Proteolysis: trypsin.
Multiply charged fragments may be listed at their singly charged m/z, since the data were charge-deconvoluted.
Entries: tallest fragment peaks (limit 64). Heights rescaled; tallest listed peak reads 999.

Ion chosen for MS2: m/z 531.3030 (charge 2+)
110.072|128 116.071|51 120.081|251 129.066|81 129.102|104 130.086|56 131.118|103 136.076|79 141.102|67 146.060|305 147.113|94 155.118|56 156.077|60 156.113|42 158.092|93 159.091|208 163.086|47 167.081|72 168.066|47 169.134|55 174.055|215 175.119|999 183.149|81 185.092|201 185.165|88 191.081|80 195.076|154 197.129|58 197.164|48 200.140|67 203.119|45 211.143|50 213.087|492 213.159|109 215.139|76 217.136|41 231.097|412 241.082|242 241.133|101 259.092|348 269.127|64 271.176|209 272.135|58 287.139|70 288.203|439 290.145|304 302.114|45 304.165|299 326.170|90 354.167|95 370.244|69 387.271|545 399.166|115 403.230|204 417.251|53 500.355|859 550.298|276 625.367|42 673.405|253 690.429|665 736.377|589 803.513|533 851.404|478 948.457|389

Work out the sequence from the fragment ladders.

Precursor: m/z 531.3030; charge: 2+; neutral mass: 1060.591 Da.

From a start of water plus a proton (19.018), the y ions read from the C-terminal end:
y1 175.119: +156.101 = R
y2 288.203: +113.084 = L/I
y3 387.271: +99.068 = V
y4 500.355: +113.084 = L/I
y5 690.429: +190.074 = W(+3.99)
y6 803.513: +113.084 = L/I
MH+ minus the last y ion: 258.09 = perhaps E + E

Result: {258.09}LW(kyn)LVLR, incomplete where a mass is shown. L stands for leucine or isoleucine, which have the same mass.

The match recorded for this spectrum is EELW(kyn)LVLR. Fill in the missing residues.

Gap 258.09 -> EE (258.085)
Its calculated mass is 1060.592 Da, and the precursor gives 1060.591.

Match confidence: 90%
Interpreted peaks:
ion	m/z
y1-NH3	158.092
Imm-W	159.091
y1	175.119
int(LV-CO)	185.165
int(LV)	213.159
a2	231.097
b2-H2O	241.082
b2	259.092
y2-NH3	271.176
y2	288.203
int(LW(kyn))	304.165
b3-H2O	354.167
y3-NH3	370.244
y3	387.271
int(W(kyn)LV)	403.230
int(LW(kyn)L)	417.251
y4	500.355
y5-NH3	673.405
y5	690.429
y6	803.513